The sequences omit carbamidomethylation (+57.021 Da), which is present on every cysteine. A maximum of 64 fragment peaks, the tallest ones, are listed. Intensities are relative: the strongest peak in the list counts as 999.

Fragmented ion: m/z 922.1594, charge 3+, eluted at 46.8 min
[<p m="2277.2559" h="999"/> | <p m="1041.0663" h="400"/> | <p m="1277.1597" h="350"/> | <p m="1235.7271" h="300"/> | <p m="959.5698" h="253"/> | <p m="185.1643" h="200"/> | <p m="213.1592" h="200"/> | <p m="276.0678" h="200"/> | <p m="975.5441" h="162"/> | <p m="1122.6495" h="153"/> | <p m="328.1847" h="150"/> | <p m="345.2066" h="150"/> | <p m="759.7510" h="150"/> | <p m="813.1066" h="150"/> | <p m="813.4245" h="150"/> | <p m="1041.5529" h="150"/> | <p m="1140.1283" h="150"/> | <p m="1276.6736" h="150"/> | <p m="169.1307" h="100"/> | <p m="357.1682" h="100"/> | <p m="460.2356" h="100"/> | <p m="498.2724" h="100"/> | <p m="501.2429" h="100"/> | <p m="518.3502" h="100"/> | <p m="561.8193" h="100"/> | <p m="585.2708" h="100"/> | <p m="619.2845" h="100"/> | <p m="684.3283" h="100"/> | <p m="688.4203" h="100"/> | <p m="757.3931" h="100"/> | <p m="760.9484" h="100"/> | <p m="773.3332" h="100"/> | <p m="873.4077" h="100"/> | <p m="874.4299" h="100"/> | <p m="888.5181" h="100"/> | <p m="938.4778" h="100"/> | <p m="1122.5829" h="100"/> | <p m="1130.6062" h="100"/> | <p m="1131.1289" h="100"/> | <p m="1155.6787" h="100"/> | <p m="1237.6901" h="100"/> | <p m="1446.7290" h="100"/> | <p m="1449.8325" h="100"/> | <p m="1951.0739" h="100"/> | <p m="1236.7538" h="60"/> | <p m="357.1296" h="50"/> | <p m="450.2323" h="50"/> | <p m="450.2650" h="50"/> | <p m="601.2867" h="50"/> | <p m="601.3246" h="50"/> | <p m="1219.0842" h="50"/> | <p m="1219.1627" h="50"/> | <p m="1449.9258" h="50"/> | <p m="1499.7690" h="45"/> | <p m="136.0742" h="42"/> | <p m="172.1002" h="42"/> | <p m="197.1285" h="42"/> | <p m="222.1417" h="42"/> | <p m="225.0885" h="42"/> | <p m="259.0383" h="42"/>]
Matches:
- LVDCPVMGIMQATLLYALSNGTIRK 0.99
Modifications: only the fixed ones; Monoisotopic mass: 2763.4485 Da; Matched intensity: 52%; Bond coverage: 13 of 24; Residues the ladder does not order: L1-V2, G8-Q11, T13-L14, L18-S19, N20-K25
Annotation: [(136.0742, "imm. Y"), (185.1643, "a2"), (197.1285, "internal PV"), (213.1592, "b2"), (276.0678, "internal DC"), (328.1847, "b3"), (498.2724, "internal PVMGI"), (561.8193, "y10(2+)"), (585.2708, "b5"), (684.3283, "b6"), (688.4203, "y6"), (760.9484, "y14(2+)"), (888.5181, "y8"), (959.5698, "y9"), (975.5441, "y18(2+)"), (1041.0663, "y19(2+)"), (1130.6062, "y21-NH3(2+)"), (1219.1627, "y22(2+)"), (1235.7271, "y11"), (1276.6736, "y23(2+)"), (1449.8325, "y13"), (2277.2559, "y21")]

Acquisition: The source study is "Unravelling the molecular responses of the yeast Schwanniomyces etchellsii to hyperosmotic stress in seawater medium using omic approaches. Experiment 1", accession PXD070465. Conditions of this sample: organism: Schwanniomyces etchellsii; strain: CECT 11406; material: yeast cells. The peptides result from digestion with trypsin. Source instrument: TripleTOF 6600+.